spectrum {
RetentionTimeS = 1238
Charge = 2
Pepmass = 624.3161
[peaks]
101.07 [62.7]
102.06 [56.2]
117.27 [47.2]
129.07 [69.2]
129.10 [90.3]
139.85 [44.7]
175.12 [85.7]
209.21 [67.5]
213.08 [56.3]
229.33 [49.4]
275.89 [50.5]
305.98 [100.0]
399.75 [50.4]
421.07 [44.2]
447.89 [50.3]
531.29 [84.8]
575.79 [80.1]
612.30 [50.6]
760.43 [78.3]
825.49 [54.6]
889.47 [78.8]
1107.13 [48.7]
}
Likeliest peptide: GAETETKVQER
Confidence: firm
Theoretical neutral mass: 1246.6153 Da
Error: +1.8 ppm
Explained intensity: 37%
Bond coverage: 5 of 10
Organism: Homo sapiens
Measured neutral mass: 1246.618 Da
Order not shown by the fragments: G1-A2, E3-T4, T6-K7, V8-E10
Peak annotations:
y_1 +R 175.12
y_4 +VQE 531.29
y_6 +TK 760.43
y_7 +E 889.47
b_2 +GA 129.07
a_2 101.07
immonium E 102.06

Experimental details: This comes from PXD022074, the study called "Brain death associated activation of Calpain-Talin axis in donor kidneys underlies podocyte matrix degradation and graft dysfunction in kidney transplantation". The analysed material came from Homo sapiens. Sample conditions: run type: fraction series; material: kidney cortex biopsy, pooled; fraction: gel slice 07. Proteins were proteolysed with trypsin. The measurements were made on Q Exactive HF.